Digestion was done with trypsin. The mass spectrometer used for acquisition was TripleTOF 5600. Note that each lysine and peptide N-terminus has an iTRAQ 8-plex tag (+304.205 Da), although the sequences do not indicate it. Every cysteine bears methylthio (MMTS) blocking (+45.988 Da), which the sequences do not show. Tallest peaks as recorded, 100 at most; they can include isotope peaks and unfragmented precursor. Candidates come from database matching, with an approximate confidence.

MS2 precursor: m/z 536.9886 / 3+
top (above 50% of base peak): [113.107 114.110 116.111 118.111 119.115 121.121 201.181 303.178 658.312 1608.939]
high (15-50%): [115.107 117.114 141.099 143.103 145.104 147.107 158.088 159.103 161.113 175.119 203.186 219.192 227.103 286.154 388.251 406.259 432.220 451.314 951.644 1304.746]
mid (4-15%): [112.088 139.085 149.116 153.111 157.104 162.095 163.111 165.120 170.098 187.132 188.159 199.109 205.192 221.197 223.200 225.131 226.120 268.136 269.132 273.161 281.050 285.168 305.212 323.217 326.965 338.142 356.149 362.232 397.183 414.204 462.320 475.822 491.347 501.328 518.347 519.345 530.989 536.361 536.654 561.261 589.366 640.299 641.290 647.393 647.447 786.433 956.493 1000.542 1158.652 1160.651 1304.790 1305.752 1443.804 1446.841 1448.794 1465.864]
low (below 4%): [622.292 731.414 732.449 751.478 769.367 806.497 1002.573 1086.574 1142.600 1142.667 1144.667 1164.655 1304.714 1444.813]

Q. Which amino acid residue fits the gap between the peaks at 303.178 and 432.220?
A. Observed 129.042, residue mass 129.043, matched to glutamate (E).

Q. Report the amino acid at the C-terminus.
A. Arginine [R].

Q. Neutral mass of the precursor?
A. 1607.944 Da, i.e. (m/z − 1.00728) × 3.

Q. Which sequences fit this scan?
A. TLKPEEQR - 99%

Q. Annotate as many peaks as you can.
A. 175.119 y1; 303.178 y2; 432.220 y3; 561.261 y4; 658.312 y5; 406.259 b1; 519.345 b2; 951.644 b3; 285.168 y2-H2O; 286.154 y2-NH3; 640.299 y5-H2O; 641.290 y5-NH3; 501.328 b2-H2O; 491.347 a2; 530.989 prec-H2O+++; 112.088 Imm-R-NH3; 305.212 intact tag; 113.107 reporter ion; 114.110 reporter ion; 115.107 reporter ion; 116.111 reporter ion; 117.114 reporter ion; 118.111 reporter ion; 119.115 reporter ion; 121.121 reporter ion

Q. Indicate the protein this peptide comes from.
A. Plectin (PLEC, Q15149), residues 1053 to 1060.

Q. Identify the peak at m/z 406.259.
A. m/z 406.259 is assigned as b1, that is, the first residue (T), charge 1+.

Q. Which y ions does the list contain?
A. y1, y2, y3, y4 and y5.